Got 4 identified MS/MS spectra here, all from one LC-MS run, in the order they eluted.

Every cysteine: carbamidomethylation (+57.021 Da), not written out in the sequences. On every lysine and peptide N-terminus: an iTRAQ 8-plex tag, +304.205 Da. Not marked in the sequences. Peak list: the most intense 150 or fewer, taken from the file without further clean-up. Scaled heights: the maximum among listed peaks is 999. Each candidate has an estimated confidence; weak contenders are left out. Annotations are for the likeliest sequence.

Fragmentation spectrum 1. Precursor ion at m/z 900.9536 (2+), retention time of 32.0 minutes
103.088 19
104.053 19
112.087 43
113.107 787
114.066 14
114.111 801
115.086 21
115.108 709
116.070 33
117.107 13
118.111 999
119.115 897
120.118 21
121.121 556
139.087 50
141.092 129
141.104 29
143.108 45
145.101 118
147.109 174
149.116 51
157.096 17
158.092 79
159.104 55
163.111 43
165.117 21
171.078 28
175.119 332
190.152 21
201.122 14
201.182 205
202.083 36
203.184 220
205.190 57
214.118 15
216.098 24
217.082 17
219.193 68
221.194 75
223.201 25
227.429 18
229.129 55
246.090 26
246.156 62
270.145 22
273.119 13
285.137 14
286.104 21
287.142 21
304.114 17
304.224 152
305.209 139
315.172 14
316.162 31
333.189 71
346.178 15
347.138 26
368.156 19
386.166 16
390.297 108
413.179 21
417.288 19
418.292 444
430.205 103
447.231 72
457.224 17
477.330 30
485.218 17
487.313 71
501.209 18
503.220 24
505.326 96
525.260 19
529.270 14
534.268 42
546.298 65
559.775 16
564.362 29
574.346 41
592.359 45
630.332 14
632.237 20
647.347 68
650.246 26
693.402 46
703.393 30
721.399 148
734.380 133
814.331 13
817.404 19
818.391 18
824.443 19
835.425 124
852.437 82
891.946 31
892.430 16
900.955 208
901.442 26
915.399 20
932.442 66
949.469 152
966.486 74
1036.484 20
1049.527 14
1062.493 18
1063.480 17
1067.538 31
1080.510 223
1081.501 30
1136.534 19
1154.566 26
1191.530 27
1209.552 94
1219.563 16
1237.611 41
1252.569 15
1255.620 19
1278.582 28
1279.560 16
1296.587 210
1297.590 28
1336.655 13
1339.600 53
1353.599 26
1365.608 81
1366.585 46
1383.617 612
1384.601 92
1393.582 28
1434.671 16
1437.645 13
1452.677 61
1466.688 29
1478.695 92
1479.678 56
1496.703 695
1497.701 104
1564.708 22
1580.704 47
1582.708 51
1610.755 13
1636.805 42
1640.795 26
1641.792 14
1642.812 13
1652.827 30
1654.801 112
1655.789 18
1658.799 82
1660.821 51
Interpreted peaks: 175.119: y1 +R | 246.156: y2 +A | 333.189: y3 +S | 447.231: y4 +N | 546.298: y5 +V | 647.347: y6 +T | 734.380: y7 +S | 835.425: y8 +T | 949.469: y9 +N | 1080.510: y10 +M | 1209.552: y11 +E | 1296.587: y12 +S | 1383.617: y13 +S | 418.292: b1 +L | 505.326: b2 +S | 592.359: b3 +S | 721.399: b4 +E | 852.437: b5 +M | 966.486: b6 +N | 1067.538: b7 +T | 1154.566: b8 +S | 1255.620: b9 +T | 158.092: y1-NH3 | 229.129: y2-NH3 | 316.162: y3-NH3 | 430.205: y4-NH3 | 529.270: y5-NH3 | 932.442: y9-NH3 | 1062.493: y10-H2O | 1063.480: y10-NH3 | 1278.582: y12-H2O | 1279.560: y12-NH3 | 1365.608: y13-H2O | 1366.585: y13-NH3 | 487.313: b2-H2O | 574.346: b3-H2O | 703.393: b4-H2O | 1049.527: b7-H2O | 1237.611: b9-H2O | 390.297: a1 | 477.330: a2 | 564.362: a3 | 824.443: a5 | 891.946: prec-H2O^2 | 900.955: prec^2 | 201.122: int TV | 202.083: int NS | 214.118: int VN | 216.098: int NT | 217.082: int SE | 246.090: int MN | 273.119: int NSA | 286.104: int SSE-H2O | 304.114: int SSE | 347.138: int MNT | 104.053: immonium M | 112.087: immonium R-NH3 | 113.107: tag reporter | 114.111: tag reporter | 115.108: tag reporter | 117.107: tag reporter | 118.111: tag reporter | 119.115: tag reporter | 120.118: tag reporter | 121.121: tag reporter | 1297.590: y12 iso1
Likeliest peptide: LSSEMNTSTVNSAR
Probability: 0.99
Error: -3.5 ppm
Neutral mass: 1799.893 Da

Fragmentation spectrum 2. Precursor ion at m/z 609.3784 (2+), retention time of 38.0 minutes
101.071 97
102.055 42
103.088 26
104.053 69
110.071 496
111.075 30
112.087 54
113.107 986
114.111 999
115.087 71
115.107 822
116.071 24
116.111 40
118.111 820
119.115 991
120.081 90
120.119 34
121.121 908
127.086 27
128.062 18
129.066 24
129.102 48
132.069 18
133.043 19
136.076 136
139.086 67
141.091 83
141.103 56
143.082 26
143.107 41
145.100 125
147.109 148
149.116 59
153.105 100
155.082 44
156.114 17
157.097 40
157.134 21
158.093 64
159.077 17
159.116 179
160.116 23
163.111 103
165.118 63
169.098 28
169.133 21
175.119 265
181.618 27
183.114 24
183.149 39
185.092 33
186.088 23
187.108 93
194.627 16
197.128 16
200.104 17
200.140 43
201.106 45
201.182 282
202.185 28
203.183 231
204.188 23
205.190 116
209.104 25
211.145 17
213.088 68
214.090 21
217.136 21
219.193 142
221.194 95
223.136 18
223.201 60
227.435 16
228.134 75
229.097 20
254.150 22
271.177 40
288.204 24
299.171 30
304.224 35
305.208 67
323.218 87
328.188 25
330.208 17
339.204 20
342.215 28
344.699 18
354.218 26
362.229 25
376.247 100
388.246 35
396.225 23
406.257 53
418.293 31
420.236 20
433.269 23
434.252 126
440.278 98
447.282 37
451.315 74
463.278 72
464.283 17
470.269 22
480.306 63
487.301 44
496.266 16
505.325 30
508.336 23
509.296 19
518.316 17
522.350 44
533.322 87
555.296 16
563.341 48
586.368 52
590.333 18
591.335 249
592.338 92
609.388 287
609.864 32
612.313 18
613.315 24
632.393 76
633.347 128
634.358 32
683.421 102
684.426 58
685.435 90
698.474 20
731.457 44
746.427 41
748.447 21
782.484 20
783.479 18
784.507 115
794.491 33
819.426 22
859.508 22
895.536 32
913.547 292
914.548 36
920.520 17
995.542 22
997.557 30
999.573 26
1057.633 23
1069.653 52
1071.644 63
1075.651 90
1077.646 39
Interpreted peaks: 175.119: y1 +R | 288.204: y2 +I | 487.301: y4 +QA | 586.368: y5 +V | 685.435: y6 +V | 784.507: y7 +V | 434.252: b1 +E | 533.322: b2 +V | 632.393: b3 +V | 731.457: b4 +V | 859.508: b5 +Q | 158.093: y1-NH3 | 271.177: y2-NH3 | 342.215: y3-NH3 | 470.269: y4-NH3 | 913.547: b6-NH3 | 406.257: a1 | 505.325: a2 | 299.171: int VQA | 101.071: immonium Q | 102.055: immonium E | 112.087: immonium R-NH3 | 113.107: tag reporter | 114.111: tag reporter | 115.107: tag reporter | 116.111: tag reporter | 118.111: tag reporter | 119.115: tag reporter | 120.119: tag reporter | 121.121: tag reporter | 914.548: b6-NH3 iso1
Likeliest peptide: EVVVQAIR
Probability: 0.99
Error: -2.0 ppm
Neutral mass: 1216.742 Da

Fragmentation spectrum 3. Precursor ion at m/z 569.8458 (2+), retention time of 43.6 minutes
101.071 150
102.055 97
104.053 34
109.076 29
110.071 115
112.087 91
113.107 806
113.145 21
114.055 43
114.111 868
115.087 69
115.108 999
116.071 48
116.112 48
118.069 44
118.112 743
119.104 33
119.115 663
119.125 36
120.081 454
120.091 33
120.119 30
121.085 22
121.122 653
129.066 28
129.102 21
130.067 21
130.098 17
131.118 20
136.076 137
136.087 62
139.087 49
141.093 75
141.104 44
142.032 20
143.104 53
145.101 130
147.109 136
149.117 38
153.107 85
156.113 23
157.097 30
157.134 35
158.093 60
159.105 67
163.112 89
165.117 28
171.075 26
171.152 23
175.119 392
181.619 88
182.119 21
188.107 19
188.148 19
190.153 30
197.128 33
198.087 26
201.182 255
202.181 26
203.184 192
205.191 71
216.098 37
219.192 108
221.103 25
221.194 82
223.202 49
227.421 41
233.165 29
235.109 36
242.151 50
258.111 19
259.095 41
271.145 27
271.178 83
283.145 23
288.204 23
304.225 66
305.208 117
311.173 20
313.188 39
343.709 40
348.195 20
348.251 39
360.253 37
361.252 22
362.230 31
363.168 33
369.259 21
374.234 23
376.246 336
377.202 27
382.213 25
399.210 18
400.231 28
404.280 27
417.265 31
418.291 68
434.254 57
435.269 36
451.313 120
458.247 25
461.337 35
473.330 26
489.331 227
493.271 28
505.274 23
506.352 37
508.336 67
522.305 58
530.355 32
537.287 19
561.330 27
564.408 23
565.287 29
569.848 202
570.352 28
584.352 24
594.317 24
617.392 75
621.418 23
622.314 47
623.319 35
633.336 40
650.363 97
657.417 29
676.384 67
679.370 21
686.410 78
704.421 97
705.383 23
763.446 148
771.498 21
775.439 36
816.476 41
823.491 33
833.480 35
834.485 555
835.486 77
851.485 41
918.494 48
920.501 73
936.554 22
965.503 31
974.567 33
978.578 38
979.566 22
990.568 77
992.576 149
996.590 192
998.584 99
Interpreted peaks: 175.119: y1 +R | 288.204: y2 +I | 435.269: y3 +F | 522.305: y4 +S | 650.363: y5 +Q | 763.446: y6 +L | 376.246: b1 +A | 489.331: b2 +L | 617.392: b3 +Q | 704.421: b4 +S | 851.485: b5 +F | 158.093: y1-NH3 | 271.178: y2-NH3 | 505.274: y4-NH3 | 633.336: y5-NH3 | 686.410: b4-H2O | 833.480: b5-H2O | 348.251: a1 | 461.337: a2 | 823.491: a5 | 561.330: prec-NH3^2 | 569.848: prec^2 | 363.168: int QSF | 101.071: immonium Q | 112.087: immonium R-NH3 | 113.107: tag reporter | 114.111: tag reporter | 115.108: tag reporter | 116.112: tag reporter | 118.112: tag reporter | 119.104: tag reporter | 119.115: tag reporter | 120.119: tag reporter | 121.122: tag reporter | 570.352: prec^2 iso1
Likeliest peptide: ALQSFIR
Probability: 0.95
Error: -3.7 ppm
Neutral mass: 1137.677 Da

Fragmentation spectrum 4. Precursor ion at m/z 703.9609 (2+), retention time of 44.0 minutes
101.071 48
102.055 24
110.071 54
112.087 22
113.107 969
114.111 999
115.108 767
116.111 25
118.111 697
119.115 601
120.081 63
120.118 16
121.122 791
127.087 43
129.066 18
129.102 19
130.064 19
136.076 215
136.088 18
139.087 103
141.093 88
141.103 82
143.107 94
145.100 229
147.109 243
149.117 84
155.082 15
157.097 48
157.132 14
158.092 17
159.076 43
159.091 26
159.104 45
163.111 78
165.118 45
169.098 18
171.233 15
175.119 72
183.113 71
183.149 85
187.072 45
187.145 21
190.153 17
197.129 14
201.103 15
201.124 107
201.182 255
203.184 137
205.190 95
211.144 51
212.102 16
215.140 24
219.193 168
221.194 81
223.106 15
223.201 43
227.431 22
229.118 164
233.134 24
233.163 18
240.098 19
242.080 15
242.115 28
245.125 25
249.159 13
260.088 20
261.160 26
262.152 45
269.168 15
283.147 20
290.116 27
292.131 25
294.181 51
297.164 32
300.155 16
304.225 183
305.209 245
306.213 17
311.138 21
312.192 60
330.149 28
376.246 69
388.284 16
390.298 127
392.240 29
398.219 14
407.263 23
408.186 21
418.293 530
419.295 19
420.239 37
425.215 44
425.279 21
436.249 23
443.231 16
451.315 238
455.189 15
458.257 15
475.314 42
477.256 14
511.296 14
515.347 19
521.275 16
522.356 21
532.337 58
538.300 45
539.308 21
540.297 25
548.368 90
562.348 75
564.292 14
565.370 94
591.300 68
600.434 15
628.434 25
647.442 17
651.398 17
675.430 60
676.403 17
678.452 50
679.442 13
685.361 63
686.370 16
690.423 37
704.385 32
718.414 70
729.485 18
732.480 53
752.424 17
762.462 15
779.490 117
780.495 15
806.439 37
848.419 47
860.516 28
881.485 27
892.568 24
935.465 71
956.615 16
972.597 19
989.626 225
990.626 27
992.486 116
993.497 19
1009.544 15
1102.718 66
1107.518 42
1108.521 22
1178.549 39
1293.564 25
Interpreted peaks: 451.315: y1 +K | 565.370: y2 +N | 678.452: y3 +L | 779.490: y4 +T | 892.568: y5 +I | 989.626: y6 +P | 418.293: b1 +L | 515.347: b2 +P | 628.434: b3 +I | 729.485: b4 +T | 956.615: b6 +LN | 762.462: y4-NH3 | 972.597: y6-NH3 | 390.298: a1 | 600.434: a3 | 294.181: int PIT-H2O | 312.192: int PIT | 113.107: tag reporter | 114.111: tag reporter | 115.108: tag reporter | 116.111: tag reporter | 118.111: tag reporter | 119.115: tag reporter | 120.118: tag reporter | 121.122: tag reporter | 419.295: b1 iso1 | 780.495: y4 iso1 | 990.626: y6 iso1
Likeliest peptide: LPITLNK
Probability: 0.90
Close rivals: IPLTINK, 0.10
Error: -3.2 ppm
Neutral mass: 1405.907 Da

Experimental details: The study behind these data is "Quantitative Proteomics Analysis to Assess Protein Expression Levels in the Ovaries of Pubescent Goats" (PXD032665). Origin (species): Capra hircus. Digestion of the proteins employed trypsin. Mass spectrometer used: Q Exactive HF.